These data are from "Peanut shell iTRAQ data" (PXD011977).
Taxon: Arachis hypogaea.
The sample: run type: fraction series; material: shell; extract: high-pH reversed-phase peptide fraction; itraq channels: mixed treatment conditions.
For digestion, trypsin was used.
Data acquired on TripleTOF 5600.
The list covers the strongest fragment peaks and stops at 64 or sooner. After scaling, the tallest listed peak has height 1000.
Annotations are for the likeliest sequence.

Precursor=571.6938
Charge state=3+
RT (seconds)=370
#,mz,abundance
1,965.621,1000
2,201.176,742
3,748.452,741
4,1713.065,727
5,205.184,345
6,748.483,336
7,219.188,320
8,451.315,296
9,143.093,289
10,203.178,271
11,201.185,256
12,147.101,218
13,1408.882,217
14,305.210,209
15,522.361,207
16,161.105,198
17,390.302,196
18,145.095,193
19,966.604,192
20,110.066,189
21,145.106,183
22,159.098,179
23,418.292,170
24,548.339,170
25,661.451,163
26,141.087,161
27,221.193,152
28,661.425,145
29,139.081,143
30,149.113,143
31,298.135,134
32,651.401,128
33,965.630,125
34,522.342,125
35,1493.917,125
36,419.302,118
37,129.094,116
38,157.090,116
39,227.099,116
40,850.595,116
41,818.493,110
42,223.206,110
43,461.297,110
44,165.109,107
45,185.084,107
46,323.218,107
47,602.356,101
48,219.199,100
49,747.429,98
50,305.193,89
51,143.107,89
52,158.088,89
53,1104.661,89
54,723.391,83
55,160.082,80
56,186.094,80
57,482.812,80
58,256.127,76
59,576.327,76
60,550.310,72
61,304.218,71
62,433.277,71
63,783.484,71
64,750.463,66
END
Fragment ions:
451.32	y1 +K[iTRAQ8plex]
522.36	y2 +A
651.40	y3 +E
748.45	y4 +P
418.29	b1 +[iTRAQ8plex]-I
850.60	b2 +K[iTRAQ8plex]
965.62	b3 +D
390.30	a1
1713.07	precursor
305.21	intact tag
Shortlist:
1. [iTRAQ8plex]-IK[iTRAQ8plex]DPEAK[iTRAQ8plex], probability 0.99
Modifications: an iTRAQ 8-plex tag on the N-terminus, an iTRAQ 8-plex tag on K2 and an iTRAQ 8-plex tag on K7
Elemental formula: C56[13C]21H133N18[15N]3O21
Theoretical neutral mass: 1712.0600 Da
Error: -0.3 ppm
Explained intensity: 31%
Backbone bonds with an ion: 6 of 6
Observed mass: 1712.060 Da
Order taken from the database: none